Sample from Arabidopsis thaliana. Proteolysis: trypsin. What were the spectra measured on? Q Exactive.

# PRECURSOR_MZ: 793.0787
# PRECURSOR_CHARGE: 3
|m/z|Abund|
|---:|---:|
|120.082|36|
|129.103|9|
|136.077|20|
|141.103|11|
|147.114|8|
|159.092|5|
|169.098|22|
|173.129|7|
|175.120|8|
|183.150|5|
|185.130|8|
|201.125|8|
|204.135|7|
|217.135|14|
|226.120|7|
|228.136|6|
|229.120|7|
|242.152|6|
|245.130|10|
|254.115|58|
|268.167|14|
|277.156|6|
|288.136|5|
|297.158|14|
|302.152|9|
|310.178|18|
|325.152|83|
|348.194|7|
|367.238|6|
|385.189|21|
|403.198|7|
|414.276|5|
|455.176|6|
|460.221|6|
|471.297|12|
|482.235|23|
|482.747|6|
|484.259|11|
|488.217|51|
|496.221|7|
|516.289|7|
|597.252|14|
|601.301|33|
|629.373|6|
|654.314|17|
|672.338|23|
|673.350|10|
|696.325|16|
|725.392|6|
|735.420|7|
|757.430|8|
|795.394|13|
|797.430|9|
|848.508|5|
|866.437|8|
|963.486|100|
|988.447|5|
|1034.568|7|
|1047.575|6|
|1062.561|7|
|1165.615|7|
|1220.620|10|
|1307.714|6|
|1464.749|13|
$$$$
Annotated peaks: F immonium = 120.082; y1-H2O = 129.103; Y immonium = 136.077; internal PA-CO = 141.103; y1 = 147.114; internal PA = 169.098; internal TV-CO = 173.129; internal LA = 185.130; internal TV = 201.125; internal PF-CO = 217.135; a2 = 226.120; internal LQ = 242.152; internal PF = 245.130; b2 = 254.115; internal VPA = 268.167; internal YL = 277.156; a3 = 297.158; internal PFG = 302.152; y2 = 310.178; b3 = 325.152; internal AYL = 348.194; internal VPAV = 367.238; internal PFGT = 403.198; a4 = 460.221; b4 = 488.217; y5 = 597.252; b5 = 601.301; internal PAYLAL = 629.373; b6 = 672.338; y6 = 696.325; y7 = 795.394; y8 = 866.437; y9 = 963.486; y10 = 1062.561; y12 = 1220.620; y14 = 1464.749
Assignment: (+27.99)-QPAYLALQPFGTVPAVVDGDYK (0.90)
Mass error: +5.9 ppm
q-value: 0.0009
Protein match: Glutathione S-transferase F9 (GSTF9, O80852)
Taxon: Arabidopsis thaliana
Order not shown by the fragments: Q1-P2, L7-Q8, P9-F10, G11-T12, D18-D20